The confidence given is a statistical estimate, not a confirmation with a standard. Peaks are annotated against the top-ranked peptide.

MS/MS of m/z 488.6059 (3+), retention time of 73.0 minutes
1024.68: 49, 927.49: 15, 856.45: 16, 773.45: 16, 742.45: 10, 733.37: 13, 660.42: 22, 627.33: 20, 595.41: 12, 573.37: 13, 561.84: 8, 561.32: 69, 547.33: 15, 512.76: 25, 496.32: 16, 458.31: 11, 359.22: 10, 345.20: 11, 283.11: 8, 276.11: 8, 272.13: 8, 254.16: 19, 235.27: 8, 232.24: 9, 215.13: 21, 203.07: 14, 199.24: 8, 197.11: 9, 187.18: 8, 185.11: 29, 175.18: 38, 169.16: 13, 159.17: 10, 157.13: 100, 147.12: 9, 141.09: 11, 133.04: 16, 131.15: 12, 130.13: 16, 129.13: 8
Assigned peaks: y1 at 175.18 | y3 at 359.22 | y4 at 496.32 | y5 at 595.41 | y6 at 742.45 | y7 at 856.45 | y8 at 927.49 | y9 at 1024.68 | y9(2+) at 512.76 | y10(2+) at 561.32 | b2 at 185.11 | b3 at 272.13 | b3-H2O at 254.16 | a2 or y1-H2O at 157.13
Best hit: AISAPPANFVHALR (firm, 99%)
Mods: none | Elemental formula: C67H106N20O17 | Mass error: -5.9 ppm | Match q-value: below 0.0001 | From protein: Elongation factor 1-beta (AB1Y20_000683, A0AB34K8Q3)

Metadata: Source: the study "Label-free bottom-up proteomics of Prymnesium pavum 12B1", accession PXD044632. Source species: Prymnesium parvum. Sample conditions: strain: 12B1; material: lyophilized cell pellet; extract: tryptic peptides (urea/SDS lysate). The proteins underwent trypsin digestion. Which instrument and fragmentation? Orbitrap Fusion and HCD. The fragment scans are low resolution (about ±0.5 m/z).